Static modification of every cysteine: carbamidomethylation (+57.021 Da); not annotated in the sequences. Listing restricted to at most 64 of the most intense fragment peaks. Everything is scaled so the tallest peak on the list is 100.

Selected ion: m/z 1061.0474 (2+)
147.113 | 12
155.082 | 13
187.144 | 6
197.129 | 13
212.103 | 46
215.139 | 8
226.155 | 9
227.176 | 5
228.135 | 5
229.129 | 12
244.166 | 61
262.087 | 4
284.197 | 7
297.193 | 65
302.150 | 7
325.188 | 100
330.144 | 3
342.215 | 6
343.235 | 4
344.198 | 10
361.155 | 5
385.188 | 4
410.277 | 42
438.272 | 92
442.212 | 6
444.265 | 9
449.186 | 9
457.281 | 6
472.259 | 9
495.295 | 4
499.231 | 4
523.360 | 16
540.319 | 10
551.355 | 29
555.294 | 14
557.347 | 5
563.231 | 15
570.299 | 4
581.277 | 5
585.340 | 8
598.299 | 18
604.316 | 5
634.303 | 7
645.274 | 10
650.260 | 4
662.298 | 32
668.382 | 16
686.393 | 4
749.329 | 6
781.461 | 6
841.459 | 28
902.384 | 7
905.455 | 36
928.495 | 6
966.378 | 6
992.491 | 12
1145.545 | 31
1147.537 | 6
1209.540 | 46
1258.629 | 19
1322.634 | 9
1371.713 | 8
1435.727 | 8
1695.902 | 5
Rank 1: LTFPGGLLIGCSPGFM[Oxidation]NVPK
Certainty: very strong
Other possibilities: n/a
Elemental formula: C97H153N23O26S2; Theoretical neutral mass: 2120.0799 Da; Matched intensity: 72%; Cleavages seen: 11 of 19; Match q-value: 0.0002; Residues the ladder does not order: L1-T2, F3-L7, G10-C11, P13-F15
What each peak is: 147.113 is y1, 187.144 is a2, 197.129 is b2-H2O, 212.103 is PGG internal, 215.139 is b2, 226.155 is y2-H2O, 228.135 is GGL internal, 244.166 is y2, 284.197 is GLL internal, 302.150 is FPG internal, 325.188 is PGGL internal, 343.235 is y3, 344.198 is b3-H2O, 361.155 is M[Oxidation]NV internal, 438.272 is PGGLL internal, 449.186 is PGFM[Oxidation] internal, 457.281 is y4, 540.319 is y5-CH4SO, 551.355 is PGGLLI internal, 555.294 is b6-H2O, 563.231 is PGFM[Oxidation]N internal, 604.316 is y5, 662.298 is PGFM[Oxidation]NV internal, 668.382 is b7-H2O, 686.393 is b7, 781.461 is b8-H2O, 841.459 is y8-CH4SO, 905.455 is y8, 928.495 is y9-CH4SO, 992.491 is y9, 1145.545 is y11-CH4SO, 1209.540 is y11, 1258.629 is y12-CH4SO, 1322.634 is y12, 1371.713 is y13-CH4SO, 1435.727 is y13, 1695.902 is y17-CH4SO

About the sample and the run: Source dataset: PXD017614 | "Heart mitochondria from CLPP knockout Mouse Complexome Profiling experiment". Sample: Mus musculus. The peptides result from digestion with trypsin. Data were collected on Q Exactive. The software merged each recognised isotope cluster into one peak at charge 1.